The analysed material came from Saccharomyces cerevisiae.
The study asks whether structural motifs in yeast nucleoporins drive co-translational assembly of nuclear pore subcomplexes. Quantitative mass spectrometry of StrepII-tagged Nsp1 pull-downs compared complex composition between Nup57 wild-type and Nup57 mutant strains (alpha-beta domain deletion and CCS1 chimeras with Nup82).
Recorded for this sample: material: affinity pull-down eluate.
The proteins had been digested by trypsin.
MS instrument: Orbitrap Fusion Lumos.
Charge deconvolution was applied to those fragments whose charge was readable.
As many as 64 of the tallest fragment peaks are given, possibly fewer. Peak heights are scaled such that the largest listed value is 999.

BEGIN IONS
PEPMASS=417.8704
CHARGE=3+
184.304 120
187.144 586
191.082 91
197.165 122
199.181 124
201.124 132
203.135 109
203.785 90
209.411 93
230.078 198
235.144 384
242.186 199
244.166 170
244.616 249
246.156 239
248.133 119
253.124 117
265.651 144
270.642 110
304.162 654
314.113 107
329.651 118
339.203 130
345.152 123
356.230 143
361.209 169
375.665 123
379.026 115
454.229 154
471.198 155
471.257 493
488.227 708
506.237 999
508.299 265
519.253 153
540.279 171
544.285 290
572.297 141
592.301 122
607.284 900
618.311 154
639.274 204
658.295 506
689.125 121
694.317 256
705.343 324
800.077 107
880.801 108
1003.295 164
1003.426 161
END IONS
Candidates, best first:
1. KLNDSSTW(+15.99)ER (90%)
Modifications: oxidation on W8
Molecular formula: C52H82N16O20
Theoretical neutral mass: 1250.5891 Da
Precursor error: +0.2 ppm
Explained intensity: 46%
Bond coverage: 7 of 9
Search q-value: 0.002
Protein's organism: Saccharomyces cerevisiae
Observed mass: 1250.589 Da
Identified fragments:
m/z 230.078: int(ND)
m/z 242.186: b2
m/z 244.616: y3-H2O++
m/z 270.642: b5-H2O++
m/z 304.162: y2
m/z 339.203: b3-NH3
m/z 356.230: b3
m/z 454.229: b4-NH3
m/z 471.257: b4
m/z 488.227: y3-H2O
m/z 506.237: y3
m/z 540.279: b5-H2O
m/z 607.284: y4
m/z 694.317: y5